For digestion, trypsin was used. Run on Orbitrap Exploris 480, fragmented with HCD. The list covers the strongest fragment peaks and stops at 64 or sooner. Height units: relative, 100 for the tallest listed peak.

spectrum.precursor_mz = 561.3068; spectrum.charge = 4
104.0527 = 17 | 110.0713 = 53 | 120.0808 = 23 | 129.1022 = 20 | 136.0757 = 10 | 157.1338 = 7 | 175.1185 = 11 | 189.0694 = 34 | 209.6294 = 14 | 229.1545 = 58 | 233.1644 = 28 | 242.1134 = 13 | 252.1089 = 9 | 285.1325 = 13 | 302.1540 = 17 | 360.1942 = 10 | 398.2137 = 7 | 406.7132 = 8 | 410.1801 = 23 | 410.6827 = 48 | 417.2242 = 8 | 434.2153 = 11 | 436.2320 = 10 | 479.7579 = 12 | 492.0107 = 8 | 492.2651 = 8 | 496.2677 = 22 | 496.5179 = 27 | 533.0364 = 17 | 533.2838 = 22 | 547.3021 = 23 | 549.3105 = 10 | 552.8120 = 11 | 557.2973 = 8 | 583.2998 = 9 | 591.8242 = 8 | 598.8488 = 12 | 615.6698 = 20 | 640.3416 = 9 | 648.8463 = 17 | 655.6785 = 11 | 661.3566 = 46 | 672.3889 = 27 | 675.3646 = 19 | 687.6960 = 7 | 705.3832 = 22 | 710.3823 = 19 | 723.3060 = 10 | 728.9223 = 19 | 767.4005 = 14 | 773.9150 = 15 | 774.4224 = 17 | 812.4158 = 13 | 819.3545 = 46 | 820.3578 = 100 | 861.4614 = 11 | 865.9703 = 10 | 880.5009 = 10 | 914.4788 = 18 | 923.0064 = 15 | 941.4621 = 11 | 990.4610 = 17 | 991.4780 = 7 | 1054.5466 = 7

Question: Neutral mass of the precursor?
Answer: By the relation M = (m/z − 1.00728) × 4, M is 2241.198 Da.

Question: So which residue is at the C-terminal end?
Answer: Arginine, i.e. R.

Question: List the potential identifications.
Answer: IFHNALHINKLEHQLQMR, probability 99%

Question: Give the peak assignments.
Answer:
ion	m/z
imm(M)	104.0527
imm(H)	110.0713
imm(F)	120.0808
y1	175.1185
a2	233.1644
b3	398.2137
y6++	406.7132
b7++	417.2242
y3	434.2153
int(HNAL)	436.2320
y16++++	496.2677
y16++++ iso1	496.5179
y17++++	533.0364
y17++++ iso1	533.2838
y4	547.3021
b5	583.2998
y9++	591.8242
y15+++	615.6698
y10-NH3++	640.3416
y10++	648.8463
y16+++	661.3566
y5	675.3646
y11++	705.3832
y17+++	710.3823
y12++	773.9150
y12++ iso1	774.4224
y6	812.4158
y14++	865.9703
y15-NH3++	914.4788
y15++	923.0064
y7	941.4621
y8	1054.5466